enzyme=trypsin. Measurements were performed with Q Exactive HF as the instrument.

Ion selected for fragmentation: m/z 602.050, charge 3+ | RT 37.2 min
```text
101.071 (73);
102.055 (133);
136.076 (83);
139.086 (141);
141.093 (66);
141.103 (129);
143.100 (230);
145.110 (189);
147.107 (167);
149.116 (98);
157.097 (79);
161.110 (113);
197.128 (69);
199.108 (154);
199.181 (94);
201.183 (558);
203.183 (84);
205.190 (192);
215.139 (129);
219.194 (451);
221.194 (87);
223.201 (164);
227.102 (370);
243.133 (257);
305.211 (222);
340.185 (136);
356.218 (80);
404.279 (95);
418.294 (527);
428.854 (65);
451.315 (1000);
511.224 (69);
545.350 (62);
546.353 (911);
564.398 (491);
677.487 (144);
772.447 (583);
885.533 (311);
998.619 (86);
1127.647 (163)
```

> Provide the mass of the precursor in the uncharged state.
With 1.00728 as the proton mass, (m/z − 1.00728) × 3 = 1803.128 Da.

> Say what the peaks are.
451.315 y1, 564.398 y2, 677.487 y3, 418.294 b1, 546.353 b2, 772.447 b4, 885.533 b5, 998.619 b6, 1127.647 b7, 199.108 int PE-CO, 215.139 int EI-CO, 227.102 int PE, 243.133 int EI, 340.185 int PEI, 356.218 int EIL, 101.071 Q immonium, 102.055 E immonium, 305.211 cleaved tag

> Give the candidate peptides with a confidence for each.
(+304.21)-IQPEILELIK(+304.21)
Confidence: 99%

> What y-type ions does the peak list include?
y1, y2 and y3.

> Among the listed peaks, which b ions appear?
b1, b2, b4, b5, b6 and b7.

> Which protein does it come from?
Engulfment and cell motility 2 (A0A3Q1H2F9), residues 534 to 543 (not unique: other genes encoding it, 2).